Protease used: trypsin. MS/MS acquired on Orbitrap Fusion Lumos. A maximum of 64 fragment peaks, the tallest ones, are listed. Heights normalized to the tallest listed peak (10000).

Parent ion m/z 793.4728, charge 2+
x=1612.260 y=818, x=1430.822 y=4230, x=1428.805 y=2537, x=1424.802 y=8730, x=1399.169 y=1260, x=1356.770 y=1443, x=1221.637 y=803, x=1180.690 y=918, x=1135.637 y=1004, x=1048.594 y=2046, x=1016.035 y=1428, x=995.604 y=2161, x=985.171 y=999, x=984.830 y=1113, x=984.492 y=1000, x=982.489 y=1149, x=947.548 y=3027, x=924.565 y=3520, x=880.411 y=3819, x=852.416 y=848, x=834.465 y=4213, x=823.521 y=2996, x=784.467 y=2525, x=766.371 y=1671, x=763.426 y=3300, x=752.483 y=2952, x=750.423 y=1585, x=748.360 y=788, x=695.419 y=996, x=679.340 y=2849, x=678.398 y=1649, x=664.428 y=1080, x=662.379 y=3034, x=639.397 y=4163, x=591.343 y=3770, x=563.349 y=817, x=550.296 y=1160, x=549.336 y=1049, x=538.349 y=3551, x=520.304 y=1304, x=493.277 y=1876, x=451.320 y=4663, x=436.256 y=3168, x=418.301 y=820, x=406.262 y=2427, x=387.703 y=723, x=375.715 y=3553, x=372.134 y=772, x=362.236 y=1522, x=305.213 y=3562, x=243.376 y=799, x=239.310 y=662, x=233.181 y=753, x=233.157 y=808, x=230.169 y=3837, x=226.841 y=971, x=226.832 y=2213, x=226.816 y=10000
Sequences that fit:
* [TMTpro]-TNAATALTSK[TMTpro] | 99%
Mods: a TMTpro tag on the N-terminus and a TMTpro tag on K10
Calculated monoisotopic mass: 1584.9332 Da
Precursor error: -1.4 ppm
Share of listed intensity explained: 43%
Bonds covered: 9 of 9
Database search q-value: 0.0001
Stretches of unproven order: none
What each peak is:
x=1612.260 y=818 unknown, x=1430.822 y=4230 unknown, x=1428.805 y=2537 unknown, x=1424.802 y=8730 unknown, x=1399.169 y=1260 unknown, x=1356.770 y=1443 unknown, x=1221.637 y=803 unknown, x=1180.690 y=918 y9, x=1135.637 y=1004 b9, x=1048.594 y=2046 b8, x=1016.035 y=1428 unknown, x=995.604 y=2161 y7, x=985.171 y=999 unknown, x=984.830 y=1113 unknown, x=984.492 y=1000 unknown, x=982.489 y=1149 unknown, x=947.548 y=3027 b7, x=924.565 y=3520 y6, x=880.411 y=3819 unknown, x=852.416 y=848 unknown, x=834.465 y=4213 b6, x=823.521 y=2996 y5, x=784.467 y=2525 precursor-H2O^2, x=766.371 y=1671 unknown, x=763.426 y=3300 b5, x=752.483 y=2952 y4, x=750.423 y=1585 unknown, x=748.360 y=788 unknown, x=695.419 y=996 unknown, x=679.340 y=2849 unknown, x=678.398 y=1649 unknown, x=664.428 y=1080 unknown, x=662.379 y=3034 b4, x=639.397 y=4163 y3, x=591.343 y=3770 b3, x=563.349 y=817 a3, x=550.296 y=1160 unknown, x=549.336 y=1049 unknown, x=538.349 y=3551 y2, x=520.304 y=1304 b2, x=493.277 y=1876 unknown, x=451.320 y=4663 y1, x=436.256 y=3168 unknown, x=418.301 y=820 unknown, x=406.262 y=2427 b1, x=387.703 y=723 unknown, x=375.715 y=3553 unknown, x=372.134 y=772 unknown, x=362.236 y=1522 unknown, x=305.213 y=3562 intact tag, x=243.376 y=799 unknown, x=239.310 y=662 unknown, x=233.181 y=753 unknown, x=233.157 y=808 unknown, x=230.169 y=3837 unknown, x=226.841 y=971 unknown, x=226.832 y=2213 unknown, x=226.816 y=10000 unknown